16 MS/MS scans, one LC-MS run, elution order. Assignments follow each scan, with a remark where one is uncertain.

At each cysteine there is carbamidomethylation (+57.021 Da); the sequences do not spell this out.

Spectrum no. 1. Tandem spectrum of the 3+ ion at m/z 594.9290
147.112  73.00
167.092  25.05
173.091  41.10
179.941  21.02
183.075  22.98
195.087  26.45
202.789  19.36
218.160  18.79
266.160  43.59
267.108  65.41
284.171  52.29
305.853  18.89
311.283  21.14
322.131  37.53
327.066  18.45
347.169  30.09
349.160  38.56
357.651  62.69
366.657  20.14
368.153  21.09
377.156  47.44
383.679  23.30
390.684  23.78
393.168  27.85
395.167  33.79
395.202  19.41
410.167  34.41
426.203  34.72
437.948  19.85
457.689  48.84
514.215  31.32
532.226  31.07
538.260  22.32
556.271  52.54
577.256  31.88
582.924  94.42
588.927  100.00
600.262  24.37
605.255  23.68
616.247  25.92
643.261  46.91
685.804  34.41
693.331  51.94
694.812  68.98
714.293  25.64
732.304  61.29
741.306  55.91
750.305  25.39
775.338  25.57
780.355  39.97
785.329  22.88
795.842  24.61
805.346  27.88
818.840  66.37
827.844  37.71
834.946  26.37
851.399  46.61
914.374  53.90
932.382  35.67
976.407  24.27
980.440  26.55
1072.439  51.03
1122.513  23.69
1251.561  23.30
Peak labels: 147.112 = y1 | 284.171 = y2 | 556.271 = y4 | 693.331 = y5 | 347.169 = y5^2 | 780.355 = y6 | 390.684 = y6^2 | 851.399 = y7 | 426.203 = y7^2 | 980.440 = y8 | 1122.513 = y10 | 1251.561 = y11 | 694.812 = y12^2 | 395.167 = b4 | 532.226 = b5 | 732.304 = b7 | 366.657 = b7^2 | 932.382 = b9 | 750.305 = b14^2 | 818.840 = b15^2 | 266.160 = y2-18 | 395.202 = y3-18 | 538.260 = y4-18 | 685.804 = y12-18^2 | 183.075 = b2-18 | 377.156 = b4-18 | 514.215 = b5-18 | 643.261 = b6-18 | 322.131 = b6-18^2 | 714.293 = b7-18 | 357.651 = b7-18^2 | 785.329 = b8-18 | 393.168 = b8-18^2 | 914.374 = b9-18 | 457.689 = b9-18^2 | 1072.439 = b11-18 | 605.255 = b12-18^2 | 741.306 = b14-18^2 | 173.091 = a2 | 588.927 = p-18^3 | 167.092 = int. GH-28 | 195.087 = int. GH | 267.108 = int. HE | 368.153 = int. SHE(+14.02) | 410.167 = int. HE(+14.02)E
Best match: EAGHHEAAEASHE(+14.02)EHK, favoured, 65%; else EAGHHEAAEASHEE(+14.02)HK, outside chance, 25%
Taxon: Flavobacterium johnsoniae; Measured neutral mass: 1781.765 Da

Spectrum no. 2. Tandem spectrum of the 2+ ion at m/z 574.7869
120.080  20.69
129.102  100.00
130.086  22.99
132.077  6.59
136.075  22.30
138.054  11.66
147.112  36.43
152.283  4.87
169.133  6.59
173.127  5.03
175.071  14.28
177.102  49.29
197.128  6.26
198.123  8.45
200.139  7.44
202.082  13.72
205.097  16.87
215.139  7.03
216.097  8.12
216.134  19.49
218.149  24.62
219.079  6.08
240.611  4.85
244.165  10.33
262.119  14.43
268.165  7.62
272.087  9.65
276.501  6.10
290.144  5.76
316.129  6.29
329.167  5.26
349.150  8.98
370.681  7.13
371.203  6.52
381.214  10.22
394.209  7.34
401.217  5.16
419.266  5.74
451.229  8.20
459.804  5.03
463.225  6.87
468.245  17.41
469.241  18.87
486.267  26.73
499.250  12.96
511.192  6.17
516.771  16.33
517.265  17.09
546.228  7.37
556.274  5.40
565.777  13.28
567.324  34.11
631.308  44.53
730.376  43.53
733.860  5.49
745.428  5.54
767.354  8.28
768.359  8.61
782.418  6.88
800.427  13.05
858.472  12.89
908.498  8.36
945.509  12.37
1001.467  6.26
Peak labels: 147.112 = y1 | 218.149 = y2 | 381.214 = y3 | 468.245 = y4 | 631.308 = y5 | 730.376 = y6 | 858.472 = y7 | 945.509 = y8 | 516.771 = y9^2 | 517.265 = b5 | 767.354 = b7 | 1001.467 = b9 | 129.102 = y1-18 | 130.086 = y1-17 | 200.139 = y2-18 | 272.087 = b3-18 | 499.250 = b5-18 | 175.071 = a2 | 565.777 = p-17^2 | 136.075 = Y immonium | 768.359 = b7+i
Best match: DSSKVYSYAK selected as M+1, secure, 99%
Calculated mass: 1146.5557 Da; Bond coverage: 9 of 9; Taxon: Flavobacterium johnsoniae; Measured neutral mass: 1147.559 Da (M+1 peak)

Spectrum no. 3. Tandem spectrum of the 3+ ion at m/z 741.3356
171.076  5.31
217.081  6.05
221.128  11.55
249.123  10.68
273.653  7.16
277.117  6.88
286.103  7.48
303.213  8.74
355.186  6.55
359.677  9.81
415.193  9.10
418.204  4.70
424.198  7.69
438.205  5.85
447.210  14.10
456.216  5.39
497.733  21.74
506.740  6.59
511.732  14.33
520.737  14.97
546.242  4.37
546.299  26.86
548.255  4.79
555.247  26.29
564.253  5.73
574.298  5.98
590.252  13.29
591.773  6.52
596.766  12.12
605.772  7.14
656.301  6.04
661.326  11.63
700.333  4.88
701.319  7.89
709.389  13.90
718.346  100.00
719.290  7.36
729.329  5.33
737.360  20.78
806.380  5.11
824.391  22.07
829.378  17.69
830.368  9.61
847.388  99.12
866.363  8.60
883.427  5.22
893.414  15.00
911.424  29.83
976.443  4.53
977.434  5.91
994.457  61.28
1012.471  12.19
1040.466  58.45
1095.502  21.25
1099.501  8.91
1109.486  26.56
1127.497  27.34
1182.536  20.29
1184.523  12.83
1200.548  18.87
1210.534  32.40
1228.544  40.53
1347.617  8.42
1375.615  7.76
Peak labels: 303.213 = y2 | 546.299 = y4 | 273.653 = y4^2 | 661.326 = y5 | 718.346 = y6 | 359.677 = y6^2 | 847.388 = y7 | 424.198 = y7^2 | 994.457 = y8 | 497.733 = y8^2 | 1095.502 = y9 | 548.255 = y9^2 | 1182.536 = y10 | 591.773 = y10^2 | 574.298 = b4 | 737.360 = b5 | 824.391 = b6 | 911.424 = b7 | 456.216 = b7^2 | 1040.466 = b8 | 520.737 = b8^2 | 1127.497 = b9 | 564.253 = b9^2 | 1228.544 = b10 | 1375.615 = b11 | 700.333 = y6-18 | 701.319 = y6-17 | 829.378 = y7-18 | 830.368 = y7-17 | 415.193 = y7-18^2 | 976.443 = y8-18 | 977.434 = y8-17 | 806.380 = b6-18 | 893.414 = b7-18 | 447.210 = b7-18^2 | 511.732 = b8-18^2 | 1109.486 = b9-18 | 555.247 = b9-18^2 | 1210.534 = b10-18 | 605.772 = b10-18^2 | 883.427 = a7 | 1012.471 = a8 | 1099.501 = a9 | 1200.548 = a10 | 1347.617 = a11 | 217.081 = int. SE | 221.128 = int. TF-28 | 249.123 = int. TF | 277.117 = int. FE
Best match: (+26.02)-IDRYYSSESTFEGDNERK, probable, 85%
Calculated mass: 2220.9924 Da; Bond coverage: 12 of 17; Taxon: Flavobacterium johnsoniae; Measured neutral mass: 2220.985 Da

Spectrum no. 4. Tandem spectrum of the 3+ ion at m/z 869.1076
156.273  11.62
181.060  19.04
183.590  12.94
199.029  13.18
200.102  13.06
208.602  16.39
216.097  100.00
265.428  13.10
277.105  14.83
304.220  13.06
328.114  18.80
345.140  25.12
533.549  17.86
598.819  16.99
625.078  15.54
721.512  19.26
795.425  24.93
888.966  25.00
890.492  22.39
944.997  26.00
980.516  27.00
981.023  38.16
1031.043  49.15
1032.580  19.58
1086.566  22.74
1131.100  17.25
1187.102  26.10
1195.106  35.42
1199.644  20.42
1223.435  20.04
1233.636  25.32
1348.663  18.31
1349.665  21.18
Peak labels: 890.492 = y8 | 1233.636 = y12 | 1348.663 = y13 | 795.425 = y15^2 | 944.997 = y18^2 | 980.516 = y19^2 | 1031.043 = y20^2 | 1195.106 = y23^2 | 216.097 = b2 | 345.140 = b3 | 1086.566 = y21-17^2 | 328.114 = b3-17 | 200.102 = int. AQ | 981.023 = y19^2+i | 1349.665 = y13+i
Best match: SQEAQTALADLKDNSAATEKINASK selected as M+1, probable, 90%
Calculated mass: 2603.3039 Da; Bond coverage: 9 of 24; Taxon: Flavobacterium johnsoniae; Measured neutral mass: 2604.301 Da (M+1 peak)

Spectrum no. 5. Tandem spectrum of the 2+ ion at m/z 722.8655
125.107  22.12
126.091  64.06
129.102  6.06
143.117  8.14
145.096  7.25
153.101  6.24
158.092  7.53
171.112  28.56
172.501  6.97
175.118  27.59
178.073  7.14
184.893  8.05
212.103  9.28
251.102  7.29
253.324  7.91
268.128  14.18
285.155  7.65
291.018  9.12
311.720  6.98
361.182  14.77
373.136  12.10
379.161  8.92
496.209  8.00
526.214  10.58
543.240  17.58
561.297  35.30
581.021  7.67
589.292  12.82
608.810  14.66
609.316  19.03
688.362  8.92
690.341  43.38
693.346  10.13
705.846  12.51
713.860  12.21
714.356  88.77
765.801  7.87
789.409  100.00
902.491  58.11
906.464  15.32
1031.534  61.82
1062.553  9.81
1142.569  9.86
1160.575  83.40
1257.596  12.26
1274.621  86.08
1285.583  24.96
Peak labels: 175.118 = y1 | 361.182 = y3 | 561.297 = y5 | 690.341 = y6 | 789.409 = y7 | 902.491 = y8 | 1031.534 = y9 | 1160.575 = y10 | 1274.621 = y11 | 171.112 = b1 | 285.155 = b2 | 543.240 = b4 | 158.092 = y1-17 | 1142.569 = y10-18 | 1257.596 = y11-17 | 268.128 = b2-17 | 526.214 = b4-17 | 143.117 = a1 | 713.860 = p-18^2 | 714.356 = p-17^2 | 373.136 = int. NEE
Best match: (+42.01)-KNEEIVESLGER, probable, 90%
Calculated mass: 1443.7205 Da; Bond coverage: 9 of 11; Taxon: Flavobacterium johnsoniae; Measured neutral mass: 1443.716 Da

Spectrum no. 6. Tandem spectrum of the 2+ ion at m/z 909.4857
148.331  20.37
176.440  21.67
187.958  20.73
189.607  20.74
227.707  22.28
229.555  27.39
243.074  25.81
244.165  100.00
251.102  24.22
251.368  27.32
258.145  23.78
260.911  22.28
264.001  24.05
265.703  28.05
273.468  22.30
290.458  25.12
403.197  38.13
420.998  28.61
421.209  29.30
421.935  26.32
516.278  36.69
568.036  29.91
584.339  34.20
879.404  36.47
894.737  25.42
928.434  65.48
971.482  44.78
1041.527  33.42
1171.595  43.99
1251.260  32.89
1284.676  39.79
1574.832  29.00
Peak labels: 244.165 = y2 | 584.339 = y5 | 971.482 = y9 | 1171.595 = y11 | 1284.676 = y12 | 258.145 = b3 | 421.209 = b4 | 1574.832 = b15 | 403.197 = b4-18 | 516.278 = b5-18 | 251.102 = int. SY
Best match: VASYILSLQGSN(+0.98)PKDPK, uncertain, 50%; else VASYILSLQ(+0.98)GSNPKDPK, uncertain, 40%
Taxon: Flavobacterium johnsoniae; Measured neutral mass: 1816.957 Da

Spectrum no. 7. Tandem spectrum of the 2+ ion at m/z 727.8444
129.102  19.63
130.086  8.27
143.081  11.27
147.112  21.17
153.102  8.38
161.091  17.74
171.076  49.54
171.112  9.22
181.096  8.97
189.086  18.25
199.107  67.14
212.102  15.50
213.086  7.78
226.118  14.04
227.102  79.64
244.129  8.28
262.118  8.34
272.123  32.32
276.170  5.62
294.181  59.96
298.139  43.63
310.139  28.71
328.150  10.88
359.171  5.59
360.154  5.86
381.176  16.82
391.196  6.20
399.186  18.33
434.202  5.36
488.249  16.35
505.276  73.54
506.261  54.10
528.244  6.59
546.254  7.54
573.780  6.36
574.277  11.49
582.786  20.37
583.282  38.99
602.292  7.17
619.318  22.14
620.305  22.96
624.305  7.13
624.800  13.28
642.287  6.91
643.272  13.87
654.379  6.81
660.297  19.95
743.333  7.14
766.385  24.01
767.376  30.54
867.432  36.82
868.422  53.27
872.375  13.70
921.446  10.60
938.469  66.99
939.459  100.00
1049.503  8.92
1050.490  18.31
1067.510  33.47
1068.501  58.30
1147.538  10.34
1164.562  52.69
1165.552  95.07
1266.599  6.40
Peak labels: 147.112 = y1 | 294.181 = y2 | 506.261 = y4 | 620.305 = y5 | 767.376 = y6 | 868.422 = y7 | 939.459 = y8 | 1068.501 = y9 | 1165.552 = y10 | 583.282 = y10^2 | 1266.599 = y11 | 189.086 = b2 | 129.102 = y1-18 | 130.086 = y1-17 | 276.170 = y2-18 | 391.196 = y3-18 | 488.249 = y4-18 | 921.446 = y8-18 | 1050.490 = y9-18 | 1147.538 = y10-18 | 574.277 = y10-18^2 | 624.800 = y11-18^2 | 171.076 = b2-18 | 272.123 = b3-18 | 161.091 = a2 | 171.112 = int. TP-28 | 181.096 = int. TP-18 | 199.107 = int. TP | 212.102 = int. NP | 213.086 = int. PN(+0.98) | 227.102 = int. PE | 262.118 = int. FN | 298.139 = int. PEA | 310.139 = int. TPE-18 | 328.150 = int. TPE | 359.171 = int. FNP | 360.154 = int. PN(+0.98)F | 399.186 = int. TPEA | 434.202 = int. ATFN | 546.254 = int. PEATF | 660.297 = int. PEATFN
Best match: TSTPEATFNPN(+0.98)FK, uncertain, 55%; else TSTPEATFN(+0.98)PNFK, uncertain, 40%
Taxon: Flavobacterium johnsoniae; Measured neutral mass: 1453.674 Da

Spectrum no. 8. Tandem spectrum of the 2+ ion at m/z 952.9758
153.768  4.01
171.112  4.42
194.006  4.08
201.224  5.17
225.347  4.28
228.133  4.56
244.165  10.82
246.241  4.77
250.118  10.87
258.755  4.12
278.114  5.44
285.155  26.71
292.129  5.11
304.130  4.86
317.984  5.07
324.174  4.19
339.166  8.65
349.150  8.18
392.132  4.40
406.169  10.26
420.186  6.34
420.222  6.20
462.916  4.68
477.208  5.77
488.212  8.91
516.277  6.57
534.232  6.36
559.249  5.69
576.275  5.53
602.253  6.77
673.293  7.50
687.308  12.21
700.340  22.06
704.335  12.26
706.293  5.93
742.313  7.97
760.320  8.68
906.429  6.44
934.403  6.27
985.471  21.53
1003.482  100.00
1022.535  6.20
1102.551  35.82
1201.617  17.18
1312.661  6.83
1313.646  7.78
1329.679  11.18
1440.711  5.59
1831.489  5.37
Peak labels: 244.165 = y2 | 516.277 = y5 | 906.429 = y8 | 1003.482 = y9 | 1102.551 = y10 | 1201.617 = y11 | 1329.679 = y12 | 171.112 = b2 | 285.155 = b3 | 576.275 = b5 | 704.335 = b6 | 700.340 = y6-18 | 985.471 = y9-18 | 1312.661 = y12-17 | 1440.711 = y13-17 | 559.249 = b5-17 | 687.308 = b6-17 | 228.133 = int. QV | 250.118 = int. NY-28 | 278.114 = int. NY | 292.129 = int. YQ | 304.130 = int. TW(+15.99) | 349.150 = int. ANY | 406.169 = int. NYQ | 420.186 = int. YQQ | 477.208 = int. ANYQ | 488.212 = int. PSTW(+15.99) | 534.232 = int. NYQQ | 602.253 = int. PSTW(+15.99)N | 673.293 = int. PSTW(+15.99)NA
Best match: VANYQQVVPSTW(+15.99)NASPK, favoured, 75%
Measured neutral mass: 1903.937 Da

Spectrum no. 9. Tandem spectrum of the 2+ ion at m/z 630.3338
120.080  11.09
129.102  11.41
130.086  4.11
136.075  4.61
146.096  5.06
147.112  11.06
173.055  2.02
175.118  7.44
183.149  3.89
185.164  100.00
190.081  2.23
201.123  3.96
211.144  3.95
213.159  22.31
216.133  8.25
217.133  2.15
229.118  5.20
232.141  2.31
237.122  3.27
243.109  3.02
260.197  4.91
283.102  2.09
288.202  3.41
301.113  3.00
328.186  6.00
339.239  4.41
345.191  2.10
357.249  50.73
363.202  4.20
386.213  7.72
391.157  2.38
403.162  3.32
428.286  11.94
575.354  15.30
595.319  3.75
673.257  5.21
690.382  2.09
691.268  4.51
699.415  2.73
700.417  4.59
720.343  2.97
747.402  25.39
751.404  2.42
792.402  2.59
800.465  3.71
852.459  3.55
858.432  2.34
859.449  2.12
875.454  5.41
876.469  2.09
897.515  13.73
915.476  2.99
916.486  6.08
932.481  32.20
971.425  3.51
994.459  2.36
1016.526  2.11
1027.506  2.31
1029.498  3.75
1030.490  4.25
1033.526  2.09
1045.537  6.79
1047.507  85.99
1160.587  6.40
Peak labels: 147.112 = y1 | 260.197 = y2 | 357.249 = y3 | 428.286 = y4 | 575.354 = y5 | 690.382 = y6 | 747.402 = y7 | 875.454 = y8 | 932.481 = y9 | 1047.507 = y10 | 1160.587 = y11 | 213.159 = b2 | 328.186 = b3 | 129.102 = y1-18 | 130.086 = y1-17 | 339.239 = y3-18 | 858.432 = y8-17 | 1029.498 = y10-18 | 1030.490 = y10-17 | 185.164 = a2 | 173.055 = int. N(+0.98)G | 183.149 = int. PL-28 | 201.123 = int. IN(+0.98)-28 | 211.144 = int. PL | 229.118 = int. IN(+0.98) | 243.109 = int. GQG | 301.113 = int. N(+0.98)GQ | 391.157 = int. GDFA | 120.080 = F immonium
Best match: VIN(+0.98)GQGDFAPLK, secure, 99%
Calculated mass: 1258.6558 Da; Bond coverage: 11 of 11; Taxon: Flavobacterium johnsoniae; Measured neutral mass: 1258.653 Da

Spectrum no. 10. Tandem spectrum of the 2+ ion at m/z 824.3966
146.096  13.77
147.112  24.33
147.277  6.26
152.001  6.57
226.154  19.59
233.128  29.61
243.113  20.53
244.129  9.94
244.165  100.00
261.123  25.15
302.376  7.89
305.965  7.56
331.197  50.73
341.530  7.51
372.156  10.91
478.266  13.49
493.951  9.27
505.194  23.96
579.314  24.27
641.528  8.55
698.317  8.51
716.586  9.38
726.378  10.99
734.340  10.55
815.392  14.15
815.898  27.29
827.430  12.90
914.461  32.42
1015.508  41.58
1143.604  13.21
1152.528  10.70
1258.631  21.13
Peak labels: 147.112 = y1 | 244.165 = y2 | 331.197 = y3 | 478.266 = y4 | 579.314 = y5 | 726.378 = y6 | 827.430 = y7 | 914.461 = y8 | 1015.508 = y9 | 1143.604 = y10 | 1258.631 = y11 | 261.123 = b2 | 505.194 = b4 | 734.340 = b6 | 226.154 = y2-18 | 243.113 = b2-18 | 372.156 = b3-18 | 1152.528 = b10-18 | 146.096 = a1 | 233.128 = a2 | 815.392 = p-18^2 | 244.129 = int. DK | 815.898 = p-18^2+i
Best match: (+26.02)-FSEDKTSTFTFSPK, probable, 90%
Calculated mass: 1646.7828 Da; Bond coverage: 12 of 13; Taxon: Flavobacterium johnsoniae; Measured neutral mass: 1646.779 Da

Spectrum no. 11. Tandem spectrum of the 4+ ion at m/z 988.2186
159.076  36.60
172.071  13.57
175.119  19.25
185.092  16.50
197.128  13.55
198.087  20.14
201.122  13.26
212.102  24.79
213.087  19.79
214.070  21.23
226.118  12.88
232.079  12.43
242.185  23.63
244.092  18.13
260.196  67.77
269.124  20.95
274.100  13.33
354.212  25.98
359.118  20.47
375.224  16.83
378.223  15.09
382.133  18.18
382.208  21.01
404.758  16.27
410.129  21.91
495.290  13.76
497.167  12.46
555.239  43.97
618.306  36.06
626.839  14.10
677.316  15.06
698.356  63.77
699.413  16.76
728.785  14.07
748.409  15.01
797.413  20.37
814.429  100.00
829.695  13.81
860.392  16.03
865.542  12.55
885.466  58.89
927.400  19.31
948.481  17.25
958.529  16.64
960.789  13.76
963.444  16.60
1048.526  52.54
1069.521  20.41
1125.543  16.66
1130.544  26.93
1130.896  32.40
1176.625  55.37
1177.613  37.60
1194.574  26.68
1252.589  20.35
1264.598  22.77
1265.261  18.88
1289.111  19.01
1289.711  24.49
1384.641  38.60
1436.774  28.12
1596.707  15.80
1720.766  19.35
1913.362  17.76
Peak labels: 260.196 = y2 | 375.224 = y3 | 618.306 = y5 | 814.429 = y7 | 885.466 = y8 | 1048.526 = y9 | 1176.625 = y10 | 1289.711 = y11 | 1436.774 = y12 | 1069.521 = y18^2 | 1194.574 = y20^2 | 159.076 = b2 | 242.185 = y2-18 | 198.087 = b3-18 | 269.124 = int. PNG | 359.118 = int. NED | 382.208 = int. PNGL | 495.290 = int. PNGLL | 555.239 = int. PVNED
Best match: GTGNDDPNGLLKYTDSYNETGYHFIKYAPVNEDIK selected as M+1, probable, 85%
Calculated mass: 3947.8490 Da; Bond coverage: 12 of 34; Taxon: Flavobacterium johnsoniae; Measured neutral mass: 3948.845 Da (M+1 peak)

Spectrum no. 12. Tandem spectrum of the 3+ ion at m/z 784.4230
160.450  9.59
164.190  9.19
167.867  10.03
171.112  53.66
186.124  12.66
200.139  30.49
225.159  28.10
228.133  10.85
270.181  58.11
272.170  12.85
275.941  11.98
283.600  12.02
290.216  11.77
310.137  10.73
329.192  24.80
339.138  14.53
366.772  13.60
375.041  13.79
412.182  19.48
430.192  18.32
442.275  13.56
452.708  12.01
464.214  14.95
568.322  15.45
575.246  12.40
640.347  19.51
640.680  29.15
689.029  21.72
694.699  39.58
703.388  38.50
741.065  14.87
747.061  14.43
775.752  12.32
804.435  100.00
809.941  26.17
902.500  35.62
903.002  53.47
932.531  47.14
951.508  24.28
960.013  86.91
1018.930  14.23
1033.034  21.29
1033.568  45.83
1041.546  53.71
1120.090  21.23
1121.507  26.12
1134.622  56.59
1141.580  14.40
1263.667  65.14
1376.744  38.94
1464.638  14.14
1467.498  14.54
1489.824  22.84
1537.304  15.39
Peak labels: 272.170 = y2 | 329.192 = y3 | 442.275 = y4 | 703.388 = y6 | 804.435 = y7 | 932.531 = y8 | 1033.568 = y9 | 1134.622 = y10 | 1263.667 = y11 | 1376.744 = y12 | 1489.824 = y13 | 809.941 = y14^2 | 902.500 = y16^2 | 960.013 = y17^2 | 1041.546 = y18^2 | 694.699 = y18^3 | 171.112 = b2 | 270.181 = b3 | 951.508 = y17-17^2 | 1033.034 = y18-17^2 | 186.124 = int. GK | 430.192 = int. N(+0.98)GKE | 464.214 = int. YN(+0.98)GK | 903.002 = y16^2+i
Best match: IGVYN(+0.98)GKELLETTKTNFLGPR, probable, 90%
Calculated mass: 2350.2533 Da; Bond coverage: 16 of 20; Taxon: Flavobacterium johnsoniae; Measured neutral mass: 2350.247 Da

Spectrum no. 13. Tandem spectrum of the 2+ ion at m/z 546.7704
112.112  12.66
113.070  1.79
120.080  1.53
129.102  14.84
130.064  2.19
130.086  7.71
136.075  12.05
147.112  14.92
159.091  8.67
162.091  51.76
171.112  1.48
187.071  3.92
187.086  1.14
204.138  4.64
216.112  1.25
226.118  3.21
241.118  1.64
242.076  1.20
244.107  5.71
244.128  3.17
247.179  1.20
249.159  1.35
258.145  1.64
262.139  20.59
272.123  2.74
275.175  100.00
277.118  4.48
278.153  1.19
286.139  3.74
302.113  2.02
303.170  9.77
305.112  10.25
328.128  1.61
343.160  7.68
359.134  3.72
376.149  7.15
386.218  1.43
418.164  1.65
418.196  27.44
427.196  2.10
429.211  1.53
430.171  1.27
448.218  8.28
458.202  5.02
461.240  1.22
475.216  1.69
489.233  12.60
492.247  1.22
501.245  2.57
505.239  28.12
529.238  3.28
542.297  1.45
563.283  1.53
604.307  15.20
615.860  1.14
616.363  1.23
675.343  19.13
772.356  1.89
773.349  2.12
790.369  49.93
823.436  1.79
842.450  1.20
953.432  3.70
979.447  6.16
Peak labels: 147.112 = y1 | 262.139 = y2 | 448.218 = y3 | 505.239 = y4 | 604.307 = y5 | 675.343 = y6 | 790.369 = y7 | 953.432 = y8 | 303.170 = b2 | 418.196 = b3 | 489.233 = b4 | 129.102 = y1-18 | 130.086 = y1-17 | 244.128 = y2-18 | 772.356 = y7-18 | 773.349 = y7-17 | 112.112 = a1 | 275.175 = a2 | 461.240 = a4 | 171.112 = int. AV | 187.071 = int. DA | 216.112 = int. GW-28 | 244.107 = int. GW | 286.139 = int. DAV | 302.113 = int. WD | 343.160 = int. DAVG | 359.134 = int. GWD | 458.202 = int. VGWD | 136.075 = Y immonium | 159.091 = W immonium
Best match: (+26.02)-LYDAVGWDK, favoured, 80%
Measured neutral mass: 1091.526 Da

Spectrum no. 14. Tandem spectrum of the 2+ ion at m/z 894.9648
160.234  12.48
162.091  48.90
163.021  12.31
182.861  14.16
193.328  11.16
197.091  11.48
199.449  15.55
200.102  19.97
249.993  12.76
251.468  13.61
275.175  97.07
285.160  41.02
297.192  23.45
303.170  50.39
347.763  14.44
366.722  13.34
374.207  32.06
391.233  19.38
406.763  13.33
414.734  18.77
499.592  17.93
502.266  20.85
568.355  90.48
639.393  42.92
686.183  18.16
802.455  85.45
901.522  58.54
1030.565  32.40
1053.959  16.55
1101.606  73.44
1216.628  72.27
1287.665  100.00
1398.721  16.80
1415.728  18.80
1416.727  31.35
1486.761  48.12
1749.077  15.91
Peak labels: 568.355 = y5 | 639.393 = y6 | 802.455 = y7 | 901.522 = y8 | 1030.565 = y9 | 1101.606 = y10 | 1216.628 = y11 | 1287.665 = y12 | 1415.728 = y13 | 1486.761 = y14 | 303.170 = b2 | 374.207 = b3 | 502.266 = b4 | 285.160 = b2-18 | 162.091 = a1 | 275.175 = a2 | 200.102 = int. AQ | 297.192 = int. PAK | 1416.727 = y13+i
Best match: (+42.01)-FLAQADAEVYAPAKPR, favoured, 75%
Measured neutral mass: 1787.915 Da

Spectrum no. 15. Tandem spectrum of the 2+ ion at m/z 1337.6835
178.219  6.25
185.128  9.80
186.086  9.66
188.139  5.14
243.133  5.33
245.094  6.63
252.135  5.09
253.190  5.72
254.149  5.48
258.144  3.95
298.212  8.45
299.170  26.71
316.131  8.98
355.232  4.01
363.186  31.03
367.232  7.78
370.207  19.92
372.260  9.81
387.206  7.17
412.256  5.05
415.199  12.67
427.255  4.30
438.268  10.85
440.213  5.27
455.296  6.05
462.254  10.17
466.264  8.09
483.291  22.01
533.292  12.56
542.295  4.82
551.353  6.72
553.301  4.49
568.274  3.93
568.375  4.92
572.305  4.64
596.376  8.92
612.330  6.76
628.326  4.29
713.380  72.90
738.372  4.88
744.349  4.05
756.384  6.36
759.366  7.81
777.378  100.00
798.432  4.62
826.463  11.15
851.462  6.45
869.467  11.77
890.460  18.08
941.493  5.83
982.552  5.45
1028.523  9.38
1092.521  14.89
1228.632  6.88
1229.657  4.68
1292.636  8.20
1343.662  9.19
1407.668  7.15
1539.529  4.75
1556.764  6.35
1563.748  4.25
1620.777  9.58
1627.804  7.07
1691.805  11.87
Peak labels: 363.186 = y3 | 462.254 = y4 | 533.292 = y5 | 777.378 = y7 | 890.460 = y8 | 1092.521 = y10 | 1292.636 = y12 | 1407.668 = y13 | 1563.748 = y15 | 1620.777 = y16 | 1691.805 = y17 | 185.128 = b2 | 298.212 = b3 | 355.232 = b4 | 483.291 = b5 | 596.376 = b6 | 869.467 = b9 | 982.552 = b10 | 258.144 = y2-18 | 713.380 = y7-64 | 759.366 = y7-18 | 826.463 = y8-64 | 941.493 = y9-64 | 1028.523 = y10-64 | 1228.632 = y12-64 | 1343.662 = y13-64 | 1627.804 = y17-64 | 466.264 = b5-17 | 851.462 = b9-18 | 455.296 = a5 | 568.375 = a6 | 186.086 = int. GQ | 243.133 = int. IE | 245.094 = int. PM(+15.99) | 299.170 = int. LGQ | 316.131 = int. PM(+15.99)A | 370.207 = int. ALGQ | 412.256 = int. LGQI | 415.199 = int. PM(+15.99)AV
Best match: IALGQIESGIAGGVDSISDIPM(+15.99)AVSEK selected as M+1, probable, 90%; else IALGQIESGIAGGVDSISDIP(+15.99)MAVSEK selected as M+1, outside chance, 10%
Calculated mass: 2672.3579 Da; Bond coverage: 17 of 26; Taxon: Flavobacterium johnsoniae; Measured neutral mass: 2673.352 Da (M+1 peak)

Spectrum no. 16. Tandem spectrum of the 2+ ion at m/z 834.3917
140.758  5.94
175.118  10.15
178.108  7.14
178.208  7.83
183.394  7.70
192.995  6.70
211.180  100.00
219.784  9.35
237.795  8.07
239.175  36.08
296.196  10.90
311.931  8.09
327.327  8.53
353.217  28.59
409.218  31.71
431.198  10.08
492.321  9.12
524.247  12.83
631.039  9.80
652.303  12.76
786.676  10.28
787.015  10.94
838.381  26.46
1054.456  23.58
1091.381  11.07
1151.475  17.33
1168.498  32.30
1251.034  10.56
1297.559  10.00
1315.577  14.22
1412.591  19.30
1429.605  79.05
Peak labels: 175.118 = y1 | 409.218 = y3 | 524.247 = y4 | 652.303 = y5 | 838.381 = y6 | 1054.456 = y8 | 1168.498 = y9 | 1315.577 = y10 | 1429.605 = y12 | 239.175 = b2 | 296.196 = b3 | 353.217 = b4 | 1151.475 = y9-17 | 1297.559 = y10-18 | 1412.591 = y12-17 | 211.180 = a2
Best match: (+26.02)-VLGGFNSEWQDFSR, favoured, 70%
Measured neutral mass: 1666.769 Da

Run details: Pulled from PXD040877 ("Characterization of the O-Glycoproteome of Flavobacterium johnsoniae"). Sample species: Flavobacterium johnsoniae UW101. Recorded for this sample: strain: UW101; extract: SDS-PAGE gel bands, trypsin digest. Proteins were cut into peptides with trypsin. Note that the instrument was Orbitrap Fusion Lumos.